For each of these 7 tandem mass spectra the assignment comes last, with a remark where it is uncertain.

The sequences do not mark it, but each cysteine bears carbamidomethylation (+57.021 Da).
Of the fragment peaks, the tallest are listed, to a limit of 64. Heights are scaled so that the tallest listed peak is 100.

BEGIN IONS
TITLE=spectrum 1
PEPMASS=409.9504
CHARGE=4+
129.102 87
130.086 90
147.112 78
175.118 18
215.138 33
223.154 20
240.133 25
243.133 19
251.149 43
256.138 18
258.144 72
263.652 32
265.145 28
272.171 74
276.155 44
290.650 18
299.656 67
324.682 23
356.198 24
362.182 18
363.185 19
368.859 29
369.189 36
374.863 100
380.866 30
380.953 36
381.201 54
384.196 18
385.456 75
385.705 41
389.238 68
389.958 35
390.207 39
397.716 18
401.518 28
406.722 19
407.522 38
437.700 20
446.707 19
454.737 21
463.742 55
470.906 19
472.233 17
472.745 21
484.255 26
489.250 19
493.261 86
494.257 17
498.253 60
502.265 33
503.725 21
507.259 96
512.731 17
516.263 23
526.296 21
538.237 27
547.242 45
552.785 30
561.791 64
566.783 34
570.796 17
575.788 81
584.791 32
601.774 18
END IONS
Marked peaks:
147.112 y1
276.155 y2
389.238 y3
526.296 y4
263.652 y4^2+
265.145 b4^2+
512.731 b8^2+
129.102 y1-18
130.086 y1-17
258.144 y2-18
256.138 b4-18^2+
299.656 b5-98^2+
356.198 b6-98^2+
406.722 b7-98^2+
446.707 b7-18^2+
463.742 b8-98^2+
503.725 b8-18^2+
507.259 b9-98^2+
547.242 b9-18^2+
575.788 b10-98^2+
385.456 precursor-98^4+
215.138 internal LT
223.154 internal HL-28
243.133 internal LE
251.149 internal HL
538.237 internal RS[+79.9663]LT
385.705 precursor-98^4+ 13C
Peptide call: ESRRS[+79.9663]LTNSHLEK
P(correct): 55%
Could also be: ES[+79.9663]RRSLTNSHLEK (40%)
Localization is not certain.

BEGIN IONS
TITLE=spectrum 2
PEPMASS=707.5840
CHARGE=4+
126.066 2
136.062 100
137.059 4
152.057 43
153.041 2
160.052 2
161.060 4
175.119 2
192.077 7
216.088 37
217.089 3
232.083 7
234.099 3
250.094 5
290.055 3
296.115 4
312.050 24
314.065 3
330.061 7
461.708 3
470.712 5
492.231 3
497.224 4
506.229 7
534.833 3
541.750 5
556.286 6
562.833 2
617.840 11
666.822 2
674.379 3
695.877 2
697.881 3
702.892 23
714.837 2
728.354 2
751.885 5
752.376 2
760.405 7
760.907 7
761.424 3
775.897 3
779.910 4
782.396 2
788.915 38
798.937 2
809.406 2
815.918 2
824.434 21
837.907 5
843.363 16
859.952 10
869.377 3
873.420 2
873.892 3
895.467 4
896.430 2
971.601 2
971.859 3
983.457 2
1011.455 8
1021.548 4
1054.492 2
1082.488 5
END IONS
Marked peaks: no ion series assigned
Peptide call: unidentified

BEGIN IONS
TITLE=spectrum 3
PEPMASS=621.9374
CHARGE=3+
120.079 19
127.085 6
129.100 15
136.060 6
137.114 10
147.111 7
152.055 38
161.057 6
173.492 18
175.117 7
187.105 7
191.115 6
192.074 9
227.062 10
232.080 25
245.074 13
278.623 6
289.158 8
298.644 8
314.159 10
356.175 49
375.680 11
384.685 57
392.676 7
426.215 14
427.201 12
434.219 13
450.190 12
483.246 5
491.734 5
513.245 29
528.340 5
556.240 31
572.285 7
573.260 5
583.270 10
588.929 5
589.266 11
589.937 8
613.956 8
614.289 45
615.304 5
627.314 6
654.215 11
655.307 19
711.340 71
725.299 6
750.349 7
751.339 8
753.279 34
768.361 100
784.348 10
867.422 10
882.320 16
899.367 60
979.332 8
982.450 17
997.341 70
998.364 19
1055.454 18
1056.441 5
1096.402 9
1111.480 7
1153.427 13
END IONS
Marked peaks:
175.117 y1
289.158 y2
426.215 y3
513.245 y4
614.289 y5
711.340 y6
356.175 y6^2+
768.361 y7
384.685 y7^2+
867.422 y8
434.219 y8^2+
982.450 y9
491.734 y9^2+
1111.480 y10
556.240 y10^2+
654.215 b5
753.279 b6
882.320 b7
997.341 b8
1096.402 b9
1153.427 b10
298.644 y5-18^2+
750.349 y7-18
751.339 y7-17
375.680 y7-18^2+
427.201 b4-98
278.623 b5-98^2+
655.307 b6-98
784.348 b7-98
392.676 b7-98^2+
899.367 b8-98
979.332 b8-18
450.190 b8-98^2+
1055.454 b10-98
589.266 precursor-98^3+
227.062 internal ED-18
245.074 internal ED
1056.441 b10-98 13C
Peptide call: RSNS[+79.9663]EVEDVGPTSHNR
P(correct): 55%
Could also be: RS[+79.9663]NSEVEDVGPTSHNR (40%)
Localization is not certain.

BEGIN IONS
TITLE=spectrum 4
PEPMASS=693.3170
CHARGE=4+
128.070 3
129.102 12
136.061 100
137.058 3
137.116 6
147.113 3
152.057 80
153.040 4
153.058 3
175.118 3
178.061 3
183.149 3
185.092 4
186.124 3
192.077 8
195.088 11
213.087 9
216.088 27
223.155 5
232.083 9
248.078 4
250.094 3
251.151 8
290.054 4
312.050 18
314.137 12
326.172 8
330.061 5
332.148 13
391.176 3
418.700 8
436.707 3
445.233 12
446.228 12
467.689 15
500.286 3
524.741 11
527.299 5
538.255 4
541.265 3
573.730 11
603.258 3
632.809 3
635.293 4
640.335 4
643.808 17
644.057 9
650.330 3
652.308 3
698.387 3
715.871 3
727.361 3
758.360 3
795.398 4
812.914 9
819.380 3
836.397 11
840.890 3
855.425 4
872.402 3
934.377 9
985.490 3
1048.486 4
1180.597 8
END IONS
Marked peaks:
147.113 y1
446.228 y4
934.377 y8
467.689 y8^2+
573.730 y10^2+
195.088 b2
332.148 b3
445.233 b4
758.360 b7
872.402 b8
436.707 b8^2+
985.490 b9
650.330 b12^2+
812.914 b15^2+
129.102 y1-18
652.308 y6-98
836.397 y8-98
418.700 y8-98^2+
1048.486 y10-98
524.741 y10-98^2+
314.137 b3-18
326.172 internal PLD
538.255 internal PLDPD
541.265 internal PSENL
Peptide call: GHHLPSENLGKEPLDPDPSHS[+79.9663]PSDK
P(correct): 85%
Could also be: GHHLPSENLGKEPLDPDPS[+79.9663]HSPSDK (10%)
Localization is not certain.

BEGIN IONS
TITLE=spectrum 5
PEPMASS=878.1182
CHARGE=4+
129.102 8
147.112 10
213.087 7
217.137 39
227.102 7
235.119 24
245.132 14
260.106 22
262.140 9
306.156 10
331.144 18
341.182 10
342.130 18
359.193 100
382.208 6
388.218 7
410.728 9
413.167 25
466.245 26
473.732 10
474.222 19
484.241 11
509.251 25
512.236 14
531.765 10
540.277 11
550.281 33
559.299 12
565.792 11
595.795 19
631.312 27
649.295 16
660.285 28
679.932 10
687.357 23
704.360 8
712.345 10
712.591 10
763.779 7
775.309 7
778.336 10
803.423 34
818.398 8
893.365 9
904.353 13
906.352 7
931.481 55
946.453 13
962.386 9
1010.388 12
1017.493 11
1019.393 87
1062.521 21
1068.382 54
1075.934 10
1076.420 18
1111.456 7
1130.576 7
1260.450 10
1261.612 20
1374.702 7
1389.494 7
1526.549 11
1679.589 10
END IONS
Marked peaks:
147.112 y1
262.140 y2
359.193 y3
474.222 y4
660.285 y6
775.309 y7
904.353 y8
1068.382 y19^2+
712.591 y19^3+
245.132 b2
550.281 b5
704.360 b7
803.423 b8
931.481 b9
466.245 b9^2+
1062.521 b10
531.765 b10^2+
595.795 b11^2+
1261.612 b12
631.312 b12^2+
1374.702 b13
129.102 y1-18
341.182 y3-18
1260.450 y12-98
1389.494 y13-98
1526.549 y14-98
763.779 y14-98^2+
906.352 y17-98^2+
1075.934 y20-98^2+
1111.456 y21-98^2+
217.137 a2
213.087 internal DP
227.102 internal PE
235.119 internal PH
260.106 internal QM
306.156 internal PHA
331.144 internal MQA
342.130 internal PED
382.208 internal PGVQ
413.167 internal PEDA
512.236 internal PEDAV
559.299 internal PHAPGV
649.295 internal PEDAVH
1076.420 y20-98^2+ 13C
Peptide call: MLPHAPGVQMQAIPEDAVHEDS[+79.9663]GDEDGEDPDK
P(correct): 99%
Could also be: -

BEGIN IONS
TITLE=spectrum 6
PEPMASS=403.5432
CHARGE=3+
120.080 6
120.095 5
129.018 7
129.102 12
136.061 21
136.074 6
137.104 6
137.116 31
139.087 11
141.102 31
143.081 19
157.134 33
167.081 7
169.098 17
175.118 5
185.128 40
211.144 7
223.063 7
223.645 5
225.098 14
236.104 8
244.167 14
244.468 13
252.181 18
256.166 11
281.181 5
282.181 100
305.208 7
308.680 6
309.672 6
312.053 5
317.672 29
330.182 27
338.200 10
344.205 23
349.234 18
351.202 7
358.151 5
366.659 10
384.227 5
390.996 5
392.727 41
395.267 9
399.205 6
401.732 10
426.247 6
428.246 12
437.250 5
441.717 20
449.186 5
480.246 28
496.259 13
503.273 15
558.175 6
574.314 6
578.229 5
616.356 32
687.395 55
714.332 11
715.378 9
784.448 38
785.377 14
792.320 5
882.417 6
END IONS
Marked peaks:
185.128 y1
282.181 y2
449.186 y3
225.098 y3^2+
578.229 y4
714.332 y5
785.377 y6
882.417 y7
441.717 y7^2+
143.081 b2
256.166 b3
351.202 y3-98
480.246 y4-98
616.356 y5-98
308.680 y5-98^2+
687.395 y6-98
344.205 y6-98^2+
784.448 y7-98
392.727 y7-98^2+
428.246 y8-98^2+
141.102 internal AP-28
169.098 internal AP
305.208 internal PAK[+8.0142]
Peptide call: AALAPAK[+8.0142]ES[+79.9663]PR[+10.0083]
P(correct): 99%
Could also be: -

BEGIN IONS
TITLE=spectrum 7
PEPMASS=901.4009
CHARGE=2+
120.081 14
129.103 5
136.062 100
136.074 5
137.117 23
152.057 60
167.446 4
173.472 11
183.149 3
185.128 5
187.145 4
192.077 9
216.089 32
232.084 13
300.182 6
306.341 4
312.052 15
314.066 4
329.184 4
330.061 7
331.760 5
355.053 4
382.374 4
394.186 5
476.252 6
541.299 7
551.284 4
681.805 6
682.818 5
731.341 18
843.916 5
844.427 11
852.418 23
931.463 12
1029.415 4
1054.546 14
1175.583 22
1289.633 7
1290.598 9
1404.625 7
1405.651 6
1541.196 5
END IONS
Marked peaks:
185.128 y1
329.184 y3
476.252 y4
300.182 b2
731.341 y7-98
844.427 y8-98
931.463 y9-98
1175.583 y11-98
1289.633 y12-98
852.418 precursor-98^2+
120.081 immonium F
136.074 immonium Y
Peptide call: YK[+8.0142]DNPFSLGES[+79.9663]FGSR[+10.0083]
P(correct): 98%
Could also be: -

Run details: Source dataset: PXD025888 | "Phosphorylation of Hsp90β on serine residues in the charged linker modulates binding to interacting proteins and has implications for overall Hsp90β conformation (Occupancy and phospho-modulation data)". Organism of origin: Homo sapiens. Tandem mass spectra were obtained on Orbitrap Fusion.